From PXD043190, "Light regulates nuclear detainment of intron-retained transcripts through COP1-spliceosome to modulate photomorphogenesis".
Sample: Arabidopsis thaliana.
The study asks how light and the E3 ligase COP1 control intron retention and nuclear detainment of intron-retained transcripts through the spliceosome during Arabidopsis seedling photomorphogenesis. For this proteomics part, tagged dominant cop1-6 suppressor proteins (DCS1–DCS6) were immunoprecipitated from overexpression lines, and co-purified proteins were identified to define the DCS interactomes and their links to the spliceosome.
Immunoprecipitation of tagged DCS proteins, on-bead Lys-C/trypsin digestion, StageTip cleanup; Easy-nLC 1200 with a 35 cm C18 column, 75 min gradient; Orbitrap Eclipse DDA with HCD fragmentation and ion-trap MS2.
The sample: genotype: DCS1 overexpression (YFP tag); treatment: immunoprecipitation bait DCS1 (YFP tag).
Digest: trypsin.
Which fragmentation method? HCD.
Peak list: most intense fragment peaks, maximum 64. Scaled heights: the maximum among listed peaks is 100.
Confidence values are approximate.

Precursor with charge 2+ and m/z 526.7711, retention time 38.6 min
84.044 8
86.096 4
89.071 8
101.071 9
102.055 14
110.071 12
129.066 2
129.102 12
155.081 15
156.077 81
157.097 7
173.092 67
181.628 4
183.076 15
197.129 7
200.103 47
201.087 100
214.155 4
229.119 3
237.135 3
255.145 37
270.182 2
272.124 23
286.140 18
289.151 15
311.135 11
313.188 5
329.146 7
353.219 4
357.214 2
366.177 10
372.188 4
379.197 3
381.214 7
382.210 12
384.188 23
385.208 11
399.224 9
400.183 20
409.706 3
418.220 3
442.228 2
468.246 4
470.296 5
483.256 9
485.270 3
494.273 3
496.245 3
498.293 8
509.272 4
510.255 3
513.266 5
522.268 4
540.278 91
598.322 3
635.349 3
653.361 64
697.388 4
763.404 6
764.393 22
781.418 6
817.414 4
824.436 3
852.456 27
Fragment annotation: y(1) +H at 156.077, y(2) +V at 255.145, y(3) +E at 384.188, y(4) +V at 483.256, y(5) +G at 540.278, y(6) +I at 653.361, y(7) +Q at 781.418, y(8) +A at 852.456, b(2) +AE at 201.087, b(3) +A at 272.124, b(4) +Q at 400.183, b(5) +I at 513.266, y(2)-18 at 237.135, y(3)-18 at 366.177, y(5)-18 at 522.268, y(6)-18 at 635.349, y(7)-18 at 763.404, y(7)-17 at 764.393, y(7)-18(2+) at 382.210, y(8)-17(2+) at 418.220, b(2)-18 at 183.076, b(5)-17 at 496.245, a(2) at 173.092, a(4) at 372.188, a(5) at 485.270, GV-28 internal at 129.102, GV internal at 157.097, AQ internal at 200.103, VE internal at 229.119, IGV internal at 270.182, GVE internal at 286.140, EAQ-18 internal at 311.135, AQI internal at 313.188, EAQ internal at 329.146, GVEV internal at 385.208, IGVE internal at 399.224, EAQI internal at 442.228, imm(E-18) at 84.044, imm(L/I) at 86.096, imm(Q) at 101.071, imm(E) at 102.055, imm(H) at 110.071
Likeliest peptide: AEAQIGVEVH
P(correct): 99%
Competing matches: -
Mods: none
Cleavages seen: 8 of 9
Protein match: ATP synthase subunit delta', mitochondrial (At5g47030, Q96252)
Organism: Arabidopsis thaliana
Order not shown by the fragments: A1-E2